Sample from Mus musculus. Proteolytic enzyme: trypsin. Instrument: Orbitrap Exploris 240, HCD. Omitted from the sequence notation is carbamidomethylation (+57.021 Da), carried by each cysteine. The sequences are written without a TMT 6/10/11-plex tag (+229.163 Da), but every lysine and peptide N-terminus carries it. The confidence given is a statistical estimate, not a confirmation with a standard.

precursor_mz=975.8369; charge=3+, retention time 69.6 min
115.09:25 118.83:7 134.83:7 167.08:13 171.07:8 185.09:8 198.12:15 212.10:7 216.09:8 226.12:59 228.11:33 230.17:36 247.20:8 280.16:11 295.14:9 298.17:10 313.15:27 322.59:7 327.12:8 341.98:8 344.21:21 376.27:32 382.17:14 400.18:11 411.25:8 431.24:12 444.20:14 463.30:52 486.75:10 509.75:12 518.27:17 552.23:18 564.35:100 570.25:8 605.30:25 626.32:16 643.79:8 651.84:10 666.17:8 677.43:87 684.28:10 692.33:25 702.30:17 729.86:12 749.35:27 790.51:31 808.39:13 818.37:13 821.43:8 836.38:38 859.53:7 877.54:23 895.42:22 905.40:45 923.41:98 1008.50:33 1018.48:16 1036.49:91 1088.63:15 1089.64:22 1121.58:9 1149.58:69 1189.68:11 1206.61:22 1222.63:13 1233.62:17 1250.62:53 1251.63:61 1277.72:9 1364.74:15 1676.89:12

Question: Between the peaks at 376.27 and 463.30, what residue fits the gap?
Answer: The gap comes to 87.03. The residue that fits is serine (S), residue mass 87.03.

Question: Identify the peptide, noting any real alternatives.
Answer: NSSSSGSSLLTPQSSSTNPSLLTSK
Match confidence: 99%

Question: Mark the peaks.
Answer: {"167.08": "int PS-H2O", "185.09": "int PS", "198.12": "int PQ-CO", "212.10": "int NP", "216.09": "int QS", "226.12": "int PQ", "230.17": "whole tag", "280.16": "int PSL-H2O", "295.14": "int PQS-H2O", "298.17": "int PSL", "313.15": "int PQS", "344.21": "b1", "376.27": "y1", "400.18": "int PQSS", "411.25": "int PSLL", "431.24": "b2", "463.30": "y2", "518.27": "b3", "564.35": "y3", "605.30": "b4", "677.43": "y4", "692.33": "b5", "749.35": "b6", "790.51": "y5", "808.39": "a7", "818.37": "b7-H2O", "836.38": "b7", "859.53": "y6-H2O", "877.54": "y6", "895.42": "a8", "905.40": "b8-H2O", "923.41": "b8", "1008.50": "a9", "1018.48": "b9-H2O", "1036.49": "b9", "1088.63": "y8", "1121.58": "a10", "1149.58": "b10", "1189.68": "y9", "1222.63": "a11", "1250.62": "b11", "1251.63": "b11 13C"}

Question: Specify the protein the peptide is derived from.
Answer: CDKN2A-interacting protein (Cdkn2aip, Q8BI72), residues 330 to 354.